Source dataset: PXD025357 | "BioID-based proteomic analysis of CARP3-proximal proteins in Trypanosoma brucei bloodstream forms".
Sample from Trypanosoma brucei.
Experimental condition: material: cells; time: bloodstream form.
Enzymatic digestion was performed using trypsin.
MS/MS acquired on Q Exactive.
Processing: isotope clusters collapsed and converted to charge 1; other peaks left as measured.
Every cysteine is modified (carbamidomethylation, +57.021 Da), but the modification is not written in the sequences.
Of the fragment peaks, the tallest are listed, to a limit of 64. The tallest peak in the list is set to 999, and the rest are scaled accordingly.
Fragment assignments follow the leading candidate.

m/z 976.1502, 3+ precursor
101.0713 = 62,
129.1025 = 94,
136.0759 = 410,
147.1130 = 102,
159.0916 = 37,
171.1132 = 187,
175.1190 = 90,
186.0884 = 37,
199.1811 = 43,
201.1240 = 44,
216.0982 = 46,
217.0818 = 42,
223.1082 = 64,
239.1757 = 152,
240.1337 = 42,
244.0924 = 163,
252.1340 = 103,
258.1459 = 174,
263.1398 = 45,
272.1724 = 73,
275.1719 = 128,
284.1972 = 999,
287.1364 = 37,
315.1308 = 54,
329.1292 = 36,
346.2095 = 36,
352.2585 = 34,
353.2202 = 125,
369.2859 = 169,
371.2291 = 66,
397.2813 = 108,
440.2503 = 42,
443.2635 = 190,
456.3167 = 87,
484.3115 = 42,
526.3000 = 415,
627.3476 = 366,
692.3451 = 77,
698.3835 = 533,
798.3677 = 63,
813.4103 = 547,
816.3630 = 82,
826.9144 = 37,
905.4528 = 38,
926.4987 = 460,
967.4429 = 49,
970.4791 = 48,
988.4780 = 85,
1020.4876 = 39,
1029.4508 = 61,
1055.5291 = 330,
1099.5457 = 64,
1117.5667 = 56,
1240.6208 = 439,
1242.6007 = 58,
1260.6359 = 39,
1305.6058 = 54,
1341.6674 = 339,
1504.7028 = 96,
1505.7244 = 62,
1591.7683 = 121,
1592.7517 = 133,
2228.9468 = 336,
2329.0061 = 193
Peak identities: none
Peptide: no peptide assigned
Observed mass: 2925.429 Da